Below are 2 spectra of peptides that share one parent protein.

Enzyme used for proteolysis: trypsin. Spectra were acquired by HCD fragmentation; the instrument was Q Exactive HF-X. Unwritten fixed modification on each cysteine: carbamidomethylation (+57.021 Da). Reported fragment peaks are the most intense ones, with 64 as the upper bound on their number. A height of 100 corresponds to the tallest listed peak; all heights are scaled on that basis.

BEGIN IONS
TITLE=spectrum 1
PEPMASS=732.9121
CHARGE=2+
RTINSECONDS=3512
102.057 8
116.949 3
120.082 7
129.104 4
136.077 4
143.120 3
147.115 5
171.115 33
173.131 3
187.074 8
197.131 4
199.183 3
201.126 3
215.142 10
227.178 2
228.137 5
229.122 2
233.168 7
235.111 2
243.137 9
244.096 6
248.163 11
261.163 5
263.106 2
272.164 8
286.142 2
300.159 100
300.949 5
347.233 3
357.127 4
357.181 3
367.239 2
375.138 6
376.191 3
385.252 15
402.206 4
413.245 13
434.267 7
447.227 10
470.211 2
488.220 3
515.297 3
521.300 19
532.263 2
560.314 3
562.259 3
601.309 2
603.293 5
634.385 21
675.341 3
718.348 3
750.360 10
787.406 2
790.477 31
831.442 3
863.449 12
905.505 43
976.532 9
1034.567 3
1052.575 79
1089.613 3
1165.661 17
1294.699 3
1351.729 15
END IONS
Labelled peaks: 147.115 [y1 +K]; 248.163 [y2 +T]; 347.233 [y3 +V]; 434.267 [y4 +S]; 521.300 [y5 +S]; 634.385 [y6 +I]; 790.477 [y8 +GV]; 905.505 [y9 +D]; 1052.575 [y10 +F]; 1165.661 [y11 +I]; 1294.699 [y12 +E]; 1351.729 [y13 +G]; 171.115 [b2 +IG]; 300.159 [b3 +E]; 413.245 [b4 +I]; 560.314 [b5 +F]; 675.341 [b6 +D]; 831.442 [b8 +GV]; 129.104 [y1-18]; 1034.567 [y10-18]; 143.120 [a2]; 272.164 [a3]; 385.252 [a4]; 173.131 [IS-28 internal]; 187.074 [GE internal]; 201.126 [IS internal]; 215.142 [EI-28 internal]; 233.168 [IF-28 internal]; 235.111 [FD-28 internal]; 243.137 [EI internal]; 261.163 [IF internal]; 263.106 [FD internal]; 376.191 [IFD internal]; 447.227 [GEIF internal]; 102.057 [imm(E)]; 120.082 [imm(F)]
Interpretation: IGEIFDGVISSVTK
Confidence in the match: 99%
Competing matches: n/a
Probably co-isolated: ENMLLLFANENR, 2+, precursor 732.38. Ions: 244.096 [b2]; 375.138 [b3]; 488.220 [b4]; 601.309 [b5]; 603.293 [y5]; 750.360 [y6]; 863.449 [y7]; 976.532 [y8]; 1089.613 [y9]

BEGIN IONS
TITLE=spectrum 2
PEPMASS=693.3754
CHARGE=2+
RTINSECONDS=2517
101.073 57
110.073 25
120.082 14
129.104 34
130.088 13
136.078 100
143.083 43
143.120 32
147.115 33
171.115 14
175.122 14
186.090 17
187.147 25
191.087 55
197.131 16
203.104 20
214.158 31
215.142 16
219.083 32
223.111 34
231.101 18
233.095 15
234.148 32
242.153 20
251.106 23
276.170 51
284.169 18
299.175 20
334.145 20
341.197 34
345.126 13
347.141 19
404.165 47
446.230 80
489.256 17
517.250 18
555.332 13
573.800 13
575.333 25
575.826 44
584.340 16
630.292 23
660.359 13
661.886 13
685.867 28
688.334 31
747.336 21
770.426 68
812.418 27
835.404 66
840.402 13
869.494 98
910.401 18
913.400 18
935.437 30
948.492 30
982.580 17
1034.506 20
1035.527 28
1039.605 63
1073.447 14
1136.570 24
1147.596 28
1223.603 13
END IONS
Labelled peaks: 147.115 [y1 +K]; 341.197 [y3 +GH]; 555.332 [y5 +TI]; 770.426 [y7 +SQ]; 869.494 [y8 +V]; 982.580 [y9 +I]; 1039.605 [y10 +G]; 584.340 [y11(2+) +Q]; 219.083 [b2 +SM]; 347.141 [b3 +Q]; 404.165 [b4 +G]; 517.250 [b5 +I]; 129.104 [y1-18]; 130.088 [y1-17]; 575.333 [y11-18(2+)]; 575.826 [y11-17(2+)]; 191.087 [a2]; 489.256 [a5]; 299.175 [QGI internal]; 101.073 [imm(Q)]; 110.073 [imm(H)]
Interpretation: SMQGIVSQTIGHK
Confidence in the match: 99%
Competing matches: n/a
Probably co-isolated: YSTSLFNQPDSK, 2+, precursor 693.84. Ions: 234.148 [y2]; 251.106 [b2]; 446.230 [y4]; 688.334 [y6]; 835.404 [y7]; 948.492 [y8]; 1035.527 [y9]; 1136.570 [y10]; 1223.603 [y11]

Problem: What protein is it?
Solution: Ribonuclease R (rnr, A0AAW9JXW4, Carnobacterium maltaromaticum).

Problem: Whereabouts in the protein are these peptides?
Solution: SMQGIVSQTIGHK (206-218), IGEIFDGVISSVTK (639-652).

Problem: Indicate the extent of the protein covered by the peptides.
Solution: 27 of 807 amino acid residues (3%).